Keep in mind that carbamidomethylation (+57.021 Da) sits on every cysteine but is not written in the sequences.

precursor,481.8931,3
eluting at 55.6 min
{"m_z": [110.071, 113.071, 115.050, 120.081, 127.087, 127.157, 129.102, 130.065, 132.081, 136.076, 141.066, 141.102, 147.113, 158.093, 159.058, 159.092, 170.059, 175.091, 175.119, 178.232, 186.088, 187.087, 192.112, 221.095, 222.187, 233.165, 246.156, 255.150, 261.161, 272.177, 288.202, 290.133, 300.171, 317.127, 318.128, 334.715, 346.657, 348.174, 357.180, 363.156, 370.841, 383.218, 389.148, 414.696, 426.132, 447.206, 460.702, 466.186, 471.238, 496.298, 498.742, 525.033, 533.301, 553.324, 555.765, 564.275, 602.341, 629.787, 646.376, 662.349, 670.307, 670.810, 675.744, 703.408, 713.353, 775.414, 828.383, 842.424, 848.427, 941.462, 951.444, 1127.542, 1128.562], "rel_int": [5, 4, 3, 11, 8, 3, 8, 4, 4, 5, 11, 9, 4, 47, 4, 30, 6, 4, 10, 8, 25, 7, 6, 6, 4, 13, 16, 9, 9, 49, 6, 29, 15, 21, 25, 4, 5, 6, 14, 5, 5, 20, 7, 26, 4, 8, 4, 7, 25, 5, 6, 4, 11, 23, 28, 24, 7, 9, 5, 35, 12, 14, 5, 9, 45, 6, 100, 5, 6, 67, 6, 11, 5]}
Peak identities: 175.119 -> y1, 246.156 -> y2, 383.218 -> y3, 192.112 -> y3^2, 496.298 -> y4, 553.324 -> y5, 713.353 -> y6, 357.180 -> y6^2, 828.383 -> y7, 414.696 -> y7^2, 941.462 -> y8, 471.238 -> y8^2, 1127.542 -> y9, 564.275 -> y9^2, 629.787 -> y10^2, 186.088 -> b2, 317.127 -> b3, 555.765 -> y9-17^2, 158.093 -> a2, 272.177 -> internal WI-28, 290.133 -> internal MW-28, 300.171 -> internal WI, 318.128 -> internal MW, 389.148 -> internal IDC, 110.071 -> immonium H, 159.092 -> immonium W
Proposed peptide: NAMWIDCGIHAR (very high, 99%)
Elemental formula: C61H94N20O17S2 | Matched intensity: 67% | Cleavages seen: 10 of 11 | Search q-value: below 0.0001 | Residues whose order the peaks leave open: N1-A2

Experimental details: The peptides come from proteins digested with trypsin. Precursors were fragmented using HCD; instrument: Orbitrap Fusion Lumos.